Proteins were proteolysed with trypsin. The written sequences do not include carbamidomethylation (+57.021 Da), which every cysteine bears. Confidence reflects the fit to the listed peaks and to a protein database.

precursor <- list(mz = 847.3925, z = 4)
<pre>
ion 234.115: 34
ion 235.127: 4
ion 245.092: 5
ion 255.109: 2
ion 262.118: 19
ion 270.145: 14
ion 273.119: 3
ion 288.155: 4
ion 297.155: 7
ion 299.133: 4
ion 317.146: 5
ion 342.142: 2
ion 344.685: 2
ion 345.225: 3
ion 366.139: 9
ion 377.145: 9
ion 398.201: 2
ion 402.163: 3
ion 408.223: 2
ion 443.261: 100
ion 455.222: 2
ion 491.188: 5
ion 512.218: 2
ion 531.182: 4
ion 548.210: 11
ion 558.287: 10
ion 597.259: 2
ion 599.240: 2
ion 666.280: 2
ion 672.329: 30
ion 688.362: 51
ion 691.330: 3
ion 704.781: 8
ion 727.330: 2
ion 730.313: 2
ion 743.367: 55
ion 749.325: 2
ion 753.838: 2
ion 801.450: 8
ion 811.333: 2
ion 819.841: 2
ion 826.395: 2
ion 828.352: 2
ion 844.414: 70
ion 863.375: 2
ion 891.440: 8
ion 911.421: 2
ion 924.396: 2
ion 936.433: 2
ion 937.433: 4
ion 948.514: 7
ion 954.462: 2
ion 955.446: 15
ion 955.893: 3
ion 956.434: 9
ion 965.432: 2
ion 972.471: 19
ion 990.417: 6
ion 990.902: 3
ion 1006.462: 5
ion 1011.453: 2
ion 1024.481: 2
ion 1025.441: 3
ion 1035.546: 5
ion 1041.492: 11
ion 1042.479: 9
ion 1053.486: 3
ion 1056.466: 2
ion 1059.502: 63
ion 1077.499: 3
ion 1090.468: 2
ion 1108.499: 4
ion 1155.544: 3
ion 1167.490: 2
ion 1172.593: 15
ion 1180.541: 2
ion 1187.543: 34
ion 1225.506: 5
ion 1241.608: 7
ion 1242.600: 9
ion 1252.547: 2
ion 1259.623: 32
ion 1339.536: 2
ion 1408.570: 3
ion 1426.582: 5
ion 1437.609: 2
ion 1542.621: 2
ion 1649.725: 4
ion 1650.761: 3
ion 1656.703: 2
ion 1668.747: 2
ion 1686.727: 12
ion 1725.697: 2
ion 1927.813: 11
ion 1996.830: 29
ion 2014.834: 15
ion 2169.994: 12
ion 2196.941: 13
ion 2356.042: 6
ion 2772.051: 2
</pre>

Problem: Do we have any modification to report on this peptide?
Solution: No, nothing to report.

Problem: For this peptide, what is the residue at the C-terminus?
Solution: Lysine (K).

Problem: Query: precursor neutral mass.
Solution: Multiplying (m/z − 1.00728) by 4 gives a neutral mass of 3385.541 Da.

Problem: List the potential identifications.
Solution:
  NFDNGPSGSTEGHQNLSGQSISLSQTANDPQAK, 99%

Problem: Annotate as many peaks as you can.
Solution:
* 245.092 = b2-NH3
* 255.109 = int SGQ-H2O
* 262.118 = b2
* 270.145 = int SIS-H2O
* 273.119 = int SGQ
* 288.155 = int SIS
* 297.155 = int PQA
* 299.133 = int GPSG
* 317.146 = int SQT
* 377.145 = b3
* 402.163 = int TAND
* 443.261 = y4
* 491.188 = b4
* 531.182 = b5-NH3
* 548.210 = b5
* 558.287 = y5
* 672.329 = y6
* 743.367 = y7
* 819.841 = b16-NH3++
* 826.395 = y8-H2O
* 828.352 = b16++
* 844.414 = y8
* 954.462 = y9-H2O
* 955.446 = y9-NH3
* 955.893 = b19-NH3++
* 972.471 = y9
* 1041.492 = y10-H2O
* 1042.479 = y31+++
* 1059.502 = y10
* 1172.593 = y11
* 1241.608 = y12-H2O
* 1242.600 = y12-NH3
* 1259.623 = y12
* 1542.621 = b15
* 1725.697 = b17-NH3
* 1927.813 = b19
* 1996.830 = b20-H2O
* 2014.834 = b20
* 2196.941 = b22-H2O